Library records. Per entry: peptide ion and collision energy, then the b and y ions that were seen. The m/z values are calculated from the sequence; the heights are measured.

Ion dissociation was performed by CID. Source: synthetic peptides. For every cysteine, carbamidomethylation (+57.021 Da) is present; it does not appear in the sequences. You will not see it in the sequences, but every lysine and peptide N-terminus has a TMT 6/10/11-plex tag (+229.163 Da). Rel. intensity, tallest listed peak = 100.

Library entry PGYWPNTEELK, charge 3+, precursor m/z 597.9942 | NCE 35
245.184   1 = y2^2
376.276   75 = y1
424.750   5 = y5^2
481.771   4 = y6^2
489.360   79 = y2
530.298   96 = y7^2
547.308   69 = b3
618.402   95 = y3
623.337   12 = y8^2
733.387   100 = b4
747.445   64 = y4
830.440   10 = b5
848.493   77 = y5
944.483   5 = b6
962.536   23 = y6
1045.530   1 = b7
1059.588   51 = y7

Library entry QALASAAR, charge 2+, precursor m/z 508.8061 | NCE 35
175.119   44 = y1
238.135   2 = y5^2
246.156   4 = y2
317.193   6 = y3
330.195   30 = y7^2
358.229   62 = b1
404.225   12 = y4
429.266   54 = b2
475.262   28 = y5
542.350   46 = b3
588.346   34 = y6
613.387   49 = b4
659.383   100 = y7
700.419   38 = b5
771.456   60 = b6
842.493   85 = b7

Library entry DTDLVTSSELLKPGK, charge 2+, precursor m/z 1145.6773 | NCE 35
345.197   3 = b1
376.276   23 = y1
433.297   30 = y2
446.245   2 = b2
530.350   80 = y3
561.272   34 = b3
665.429   2 = y8^2
674.356   19 = b4
759.469   5 = y10^2
773.424   33 = b5
809.003   5 = y11^2
865.545   19 = y12^2
874.472   2 = b6
881.006   23 = b12^2
887.608   42 = y4
923.059   3 = y13^2
929.532   6 = b13^2
958.043   6 = b14^2
961.504   3 = b7
973.582   39 = y14^2
1000.692   17 = y5
1048.536   5 = b8
1113.776   100 = y6
1177.579   16 = b9
1242.819   9 = y7
1290.663   19 = b10
1329.851   11 = y8
1403.747   27 = b11
1416.883   23 = y9
1517.930   23 = y10
1616.999   5 = y11
1730.083   12 = y12
1761.005   45 = b12
1915.079   5 = b14

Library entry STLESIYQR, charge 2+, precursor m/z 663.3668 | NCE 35
303.178   5 = y2
317.202   22 = b1
418.250   32 = b2
466.241   15 = y3
531.334   52 = b3
579.325   11 = y4
666.357   87 = y5
747.409   79 = b5
795.400   33 = y6
860.493   100 = b6
908.484   33 = y7
1009.531   50 = y8
1023.556   61 = b7
1151.615   49 = b8